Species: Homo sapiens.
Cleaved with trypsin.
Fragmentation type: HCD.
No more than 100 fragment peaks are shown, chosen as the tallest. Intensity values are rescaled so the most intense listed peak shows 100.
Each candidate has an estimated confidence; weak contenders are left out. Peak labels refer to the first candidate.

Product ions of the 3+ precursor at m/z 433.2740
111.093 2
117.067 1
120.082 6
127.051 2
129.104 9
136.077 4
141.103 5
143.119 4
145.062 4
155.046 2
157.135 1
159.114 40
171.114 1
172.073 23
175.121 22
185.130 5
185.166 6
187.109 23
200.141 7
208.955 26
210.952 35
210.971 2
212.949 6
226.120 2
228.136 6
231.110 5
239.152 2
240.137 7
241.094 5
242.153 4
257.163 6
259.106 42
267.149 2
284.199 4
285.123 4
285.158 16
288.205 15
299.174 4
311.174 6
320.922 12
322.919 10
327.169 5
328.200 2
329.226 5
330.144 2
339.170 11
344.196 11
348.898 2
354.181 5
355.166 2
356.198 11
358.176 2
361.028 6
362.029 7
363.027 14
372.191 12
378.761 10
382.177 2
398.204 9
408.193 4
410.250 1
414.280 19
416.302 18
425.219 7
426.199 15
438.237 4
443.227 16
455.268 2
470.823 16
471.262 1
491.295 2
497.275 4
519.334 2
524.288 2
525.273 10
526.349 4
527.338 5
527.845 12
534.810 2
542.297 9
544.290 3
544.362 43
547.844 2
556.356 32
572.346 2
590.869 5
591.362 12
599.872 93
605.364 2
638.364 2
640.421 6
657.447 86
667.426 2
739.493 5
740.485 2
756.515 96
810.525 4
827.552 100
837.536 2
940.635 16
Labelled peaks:
175.121: y1
288.205: y2
416.302: y3
544.362: y4
657.447: y5
329.226: y5++
756.515: y6
378.761: y6++
827.552: y7
414.280: y7++
940.635: y8
470.823: y8++
527.845: y9++
556.356: y10++
599.872: y11++
187.109: b2
358.176: b4
471.262: b5
542.297: b6
200.141: y3-NH3++
526.349: y4-H2O
527.338: y4-NH3
640.421: y5-NH3
739.493: y6-NH3
810.525: y7-NH3
519.334: y9-NH3++
547.844: y10-NH3++
590.869: y11-H2O++
591.362: y11-NH3++
226.120: b3-H2O
524.288: b6-H2O
525.273: b6-NH3
159.114: a2
117.067: internal SG-CO
127.051: internal SG-H2O
143.119: internal AV-CO
145.062: internal SG
157.135: internal LA-CO
171.114: internal AV
172.073: internal GN
185.130: internal LA
228.136: internal NL
241.094: internal SGN-H2O
242.153: internal IQ
257.163: internal QK
259.106: internal SGN
284.199: internal LAV
285.158: internal GNL
299.174: internal NLA
356.198: internal GNLA
372.191: internal SGNL
Likeliest peptide: VSGNLAVIQKLR
How sure: 0.99
PTMs: none | Precursor mass error: +9.5 ppm | Intensity explained: 75% | Bond coverage: 11 of 11 | From protein: Rho GTPase-activating protein 12 (ARHGAP12, Q8IWW6) | Protein positions: 693-704 | Species: Homo sapiens | Order not fixed by the main ion series: none